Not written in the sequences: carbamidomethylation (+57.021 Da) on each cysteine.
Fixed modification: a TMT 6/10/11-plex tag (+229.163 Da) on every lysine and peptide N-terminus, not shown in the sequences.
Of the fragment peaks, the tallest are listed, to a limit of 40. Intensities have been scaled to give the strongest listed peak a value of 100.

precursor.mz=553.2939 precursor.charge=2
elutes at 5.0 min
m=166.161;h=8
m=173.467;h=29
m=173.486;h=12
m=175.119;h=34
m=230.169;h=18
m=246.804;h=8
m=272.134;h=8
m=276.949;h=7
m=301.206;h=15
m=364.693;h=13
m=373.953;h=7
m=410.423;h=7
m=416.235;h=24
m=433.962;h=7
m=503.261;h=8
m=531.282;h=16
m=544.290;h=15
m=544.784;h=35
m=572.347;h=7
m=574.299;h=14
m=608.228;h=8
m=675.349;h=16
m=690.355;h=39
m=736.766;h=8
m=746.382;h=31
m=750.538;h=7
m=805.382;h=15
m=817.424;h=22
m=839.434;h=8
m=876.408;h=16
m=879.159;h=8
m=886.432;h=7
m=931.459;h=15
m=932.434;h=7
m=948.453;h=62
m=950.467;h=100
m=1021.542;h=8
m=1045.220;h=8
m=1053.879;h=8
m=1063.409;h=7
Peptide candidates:
  ADSATAANR (confident, 99%)
Precursor error: +0.5 ppm
Share of listed intensity explained: 45%
Backbone bonds with an ion: 8 of 8
Neutral mass: 1104.573 Da
Stretches of unproven order: none
Annotation:
ion	m/z
y1	175.119
y7	690.355
y8	805.382
b1	301.206
b2	416.235
b3	503.261
b4	574.299
b5	675.349
b6	746.382
b7	817.424
b8	931.459
y2-NH3	272.134
prec-H2O++	544.290
prec-NH3++	544.784
whole tag	230.169

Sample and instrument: Source species: Chlamydomonas reinhardtii. The sample: material: extracellular vesicles from culture medium. The digest was prepared with trypsin. Setup: Orbitrap Fusion, HCD.